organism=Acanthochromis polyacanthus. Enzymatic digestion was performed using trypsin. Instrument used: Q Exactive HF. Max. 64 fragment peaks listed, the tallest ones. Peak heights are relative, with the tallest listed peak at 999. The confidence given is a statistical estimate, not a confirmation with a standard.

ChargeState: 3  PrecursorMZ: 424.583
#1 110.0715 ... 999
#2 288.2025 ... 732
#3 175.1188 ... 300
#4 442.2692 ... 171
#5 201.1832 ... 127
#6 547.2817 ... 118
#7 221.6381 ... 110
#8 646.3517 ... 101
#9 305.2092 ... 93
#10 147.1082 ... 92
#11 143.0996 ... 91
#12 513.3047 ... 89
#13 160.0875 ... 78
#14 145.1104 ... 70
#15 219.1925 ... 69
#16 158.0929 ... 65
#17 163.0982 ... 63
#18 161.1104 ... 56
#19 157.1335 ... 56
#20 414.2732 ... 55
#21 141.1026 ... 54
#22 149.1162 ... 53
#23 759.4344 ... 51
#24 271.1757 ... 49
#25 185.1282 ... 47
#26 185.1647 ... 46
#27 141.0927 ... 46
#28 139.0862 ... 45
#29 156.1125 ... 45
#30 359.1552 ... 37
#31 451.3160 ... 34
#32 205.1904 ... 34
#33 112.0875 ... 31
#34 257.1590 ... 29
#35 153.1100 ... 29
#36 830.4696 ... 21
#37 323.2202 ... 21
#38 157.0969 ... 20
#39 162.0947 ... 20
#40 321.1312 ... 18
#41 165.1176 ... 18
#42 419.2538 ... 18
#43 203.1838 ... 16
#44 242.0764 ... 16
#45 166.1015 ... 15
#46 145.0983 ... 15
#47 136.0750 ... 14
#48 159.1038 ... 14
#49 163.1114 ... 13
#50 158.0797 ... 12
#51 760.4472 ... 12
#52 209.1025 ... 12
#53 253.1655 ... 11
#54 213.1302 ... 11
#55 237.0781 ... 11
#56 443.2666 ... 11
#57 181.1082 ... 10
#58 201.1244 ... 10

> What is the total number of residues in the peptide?
The peptide is 9 residues long.

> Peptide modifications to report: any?
Yes, this peptide carries an iTRAQ 8-plex tag on the N-terminus.

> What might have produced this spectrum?
(itraq8)-HALVGSDIR
Confidence: 99%
Could also be: none

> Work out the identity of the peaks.
175.1188 → y1
288.2025 → y2
547.2817 → y5
646.3517 → y6
759.4344 → y7
830.4696 → y8
442.2692 → b1
221.6381 → b1^2
513.3047 → b2
257.1590 → b2^2
158.0929 → y1-17
271.1757 → y2-17
414.2732 → a1
157.0969 → internal VG
157.1335 → internal AL-28
185.1282 → internal AL
359.1552 → internal VGSD
110.0715 → immonium H
112.0875 → immonium R-17
305.2092 → whole tag

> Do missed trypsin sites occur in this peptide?
No.

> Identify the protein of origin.
Myelin protein zero (A0A3Q1GUQ3), residues 61 to 69; it is shared, with other genes numbering 2.

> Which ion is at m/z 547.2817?
The annotation at m/z 547.2817 is y5, which stands for the last 5 residues (GSDIR), charge 1+.

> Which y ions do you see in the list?
y1, y2, y5, y6, y7 and y8.